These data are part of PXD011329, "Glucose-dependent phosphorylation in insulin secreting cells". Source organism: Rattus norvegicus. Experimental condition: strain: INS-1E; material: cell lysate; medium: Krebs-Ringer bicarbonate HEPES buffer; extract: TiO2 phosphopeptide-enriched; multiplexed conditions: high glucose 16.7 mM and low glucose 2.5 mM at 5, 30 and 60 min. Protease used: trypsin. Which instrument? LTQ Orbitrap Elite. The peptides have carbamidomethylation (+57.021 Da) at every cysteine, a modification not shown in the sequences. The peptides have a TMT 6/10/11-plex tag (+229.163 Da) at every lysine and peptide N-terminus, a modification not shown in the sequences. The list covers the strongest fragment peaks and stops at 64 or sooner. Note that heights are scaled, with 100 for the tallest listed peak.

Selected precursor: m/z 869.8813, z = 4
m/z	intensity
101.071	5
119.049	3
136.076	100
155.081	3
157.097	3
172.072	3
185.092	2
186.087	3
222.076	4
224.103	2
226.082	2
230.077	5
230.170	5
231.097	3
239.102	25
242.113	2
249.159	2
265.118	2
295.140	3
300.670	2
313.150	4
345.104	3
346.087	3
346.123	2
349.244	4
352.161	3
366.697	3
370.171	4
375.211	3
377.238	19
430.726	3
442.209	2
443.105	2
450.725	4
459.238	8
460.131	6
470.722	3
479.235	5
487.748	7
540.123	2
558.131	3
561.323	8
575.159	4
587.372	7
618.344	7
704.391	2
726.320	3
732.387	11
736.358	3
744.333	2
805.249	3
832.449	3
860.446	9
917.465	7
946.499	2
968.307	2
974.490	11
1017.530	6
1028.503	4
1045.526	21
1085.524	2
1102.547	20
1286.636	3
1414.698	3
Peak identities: imm. Q at 101.07, imm. Y at 136.08, int. GP at 155.08, int. PS-CO at 157.10, int. GN at 172.07, int. PS at 185.09, int. QG at 186.09, int. PSG-H2O at 224.10, int. DN at 230.08, tag ion at 230.17, int. TE at 231.10, y2 at 239.10, int. PSG at 242.11, int. YT at 265.12, int. PSQ-H2O at 295.14, int. PSQ at 313.15, int. DND at 345.10, int. DDD at 346.09, int. TED at 346.12, a1 at 349.24, int. GPSQ at 370.17, b1 at 377.24, int. DNDD at 460.13, b3 at 561.32, b4 at 618.34, a5 at 704.39, b5 at 732.39, a6 at 832.45, b6 at 860.45, b7 at 917.47, a8 at 946.50, b8 at 974.49, a9 at 1017.53, b9-NH3 at 1028.50, b9 at 1045.53, b10-NH3 at 1085.52, b10 at 1102.55, b12 at 1286.64, b13 at 1414.70
Putative peptide: FPSGNQGGAGPSQGSGGGTGGNVYTEDNDDDLYG, good
Monoisotopic mass: 3475.4875 Da; Mass error: +2.5 ppm; Intensity explained: 79%; Cleavages seen: 12 of 33; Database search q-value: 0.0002; Protein: Transitional endoplasmic reticulum ATPase (Vcp, P46462); Protein positions: 773-806; Protein's organism: Rattus norvegicus; Precursor neutral mass: 3475.496 Da